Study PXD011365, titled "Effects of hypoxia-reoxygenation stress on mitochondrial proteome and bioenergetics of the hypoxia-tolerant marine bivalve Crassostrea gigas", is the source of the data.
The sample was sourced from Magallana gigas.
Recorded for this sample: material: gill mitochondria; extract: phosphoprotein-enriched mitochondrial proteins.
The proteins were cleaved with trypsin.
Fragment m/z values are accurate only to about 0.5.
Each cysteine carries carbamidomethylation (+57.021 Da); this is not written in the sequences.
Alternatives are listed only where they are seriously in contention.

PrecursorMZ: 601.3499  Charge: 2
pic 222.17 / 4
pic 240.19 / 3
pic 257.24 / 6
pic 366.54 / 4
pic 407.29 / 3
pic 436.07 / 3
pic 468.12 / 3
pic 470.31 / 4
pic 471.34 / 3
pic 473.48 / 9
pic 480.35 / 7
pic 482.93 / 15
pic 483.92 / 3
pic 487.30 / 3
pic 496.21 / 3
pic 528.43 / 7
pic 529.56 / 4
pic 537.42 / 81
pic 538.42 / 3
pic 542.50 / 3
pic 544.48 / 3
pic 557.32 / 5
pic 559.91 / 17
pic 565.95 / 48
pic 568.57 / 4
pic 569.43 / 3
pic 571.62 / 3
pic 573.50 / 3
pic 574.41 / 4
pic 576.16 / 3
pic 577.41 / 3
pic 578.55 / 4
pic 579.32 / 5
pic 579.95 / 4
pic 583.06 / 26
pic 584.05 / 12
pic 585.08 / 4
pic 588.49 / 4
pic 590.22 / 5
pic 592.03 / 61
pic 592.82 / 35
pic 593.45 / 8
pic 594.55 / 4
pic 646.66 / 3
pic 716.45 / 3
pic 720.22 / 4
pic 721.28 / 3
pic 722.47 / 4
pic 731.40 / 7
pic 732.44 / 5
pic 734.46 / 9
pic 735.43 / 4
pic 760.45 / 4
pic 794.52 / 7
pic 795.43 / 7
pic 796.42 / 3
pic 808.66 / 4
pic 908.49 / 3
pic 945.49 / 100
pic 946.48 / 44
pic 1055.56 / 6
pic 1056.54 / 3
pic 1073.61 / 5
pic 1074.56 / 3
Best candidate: KKPNPTELFK
Estimated probability: 0.99
PTMs: none | Chemical formula: C56H92N14O15 | Theoretical neutral mass: 1200.6867 Da | Mass error: -1.2 ppm | Backbone bonds with an ion: 5 of 9 | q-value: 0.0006 | Neutral mass: 1200.685 Da | Stretches of unproven order: P3-N4, P5-E7, F9-K10
Annotation:
pic 222.17 / 4 (unassigned)
pic 240.19 / 3 (b2-NH3)
pic 257.24 / 6 (b2)
pic 366.54 / 4 (unassigned)
pic 407.29 / 3 (y3)
pic 436.07 / 3 (unassigned)
pic 468.12 / 3 (unassigned)
pic 470.31 / 4 (unassigned)
pic 471.34 / 3 (unassigned)
pic 473.48 / 9 (y8^2)
pic 480.35 / 7 (unassigned)
pic 482.93 / 15 (unassigned)
pic 483.92 / 3 (unassigned)
pic 487.30 / 3 (unassigned)
pic 496.21 / 3 (unassigned)
pic 528.43 / 7 (unassigned)
pic 529.56 / 4 (unassigned)
pic 537.42 / 81 (y9^2)
pic 538.42 / 3 (unassigned)
pic 542.50 / 3 (unassigned)
pic 544.48 / 3 (unassigned)
pic 557.32 / 5 (unassigned)
pic 559.91 / 17 (unassigned)
pic 565.95 / 48 (unassigned)
pic 568.57 / 4 (unassigned)
pic 569.43 / 3 (unassigned)
pic 571.62 / 3 (unassigned)
pic 573.50 / 3 (unassigned)
pic 574.41 / 4 (unassigned)
pic 576.16 / 3 (unassigned)
pic 577.41 / 3 (unassigned)
pic 578.55 / 4 (unassigned)
pic 579.32 / 5 (unassigned)
pic 579.95 / 4 (unassigned)
pic 583.06 / 26 (unassigned)
pic 584.05 / 12 (unassigned)
pic 585.08 / 4 (unassigned)
pic 588.49 / 4 (unassigned)
pic 590.22 / 5 (unassigned)
pic 592.03 / 61 (parent-H2O^2)
pic 592.82 / 35 (unassigned)
pic 593.45 / 8 (unassigned)
pic 594.55 / 4 (unassigned)
pic 646.66 / 3 (unassigned)
pic 716.45 / 3 (y6-H2O)
pic 720.22 / 4 (unassigned)
pic 721.28 / 3 (unassigned)
pic 722.47 / 4 (unassigned)
pic 731.40 / 7 (unassigned)
pic 732.44 / 5 (unassigned)
pic 734.46 / 9 (y6)
pic 735.43 / 4 (y6 13C)
pic 760.45 / 4 (unassigned)
pic 794.52 / 7 (unassigned)
pic 795.43 / 7 (unassigned)
pic 796.42 / 3 (unassigned)
pic 808.66 / 4 (unassigned)
pic 908.49 / 3 (b8)
pic 945.49 / 100 (y8)
pic 946.48 / 44 (y8 13C)
pic 1055.56 / 6 (unassigned)
pic 1056.54 / 3 (unassigned)
pic 1073.61 / 5 (y9)
pic 1074.56 / 3 (y9 13C)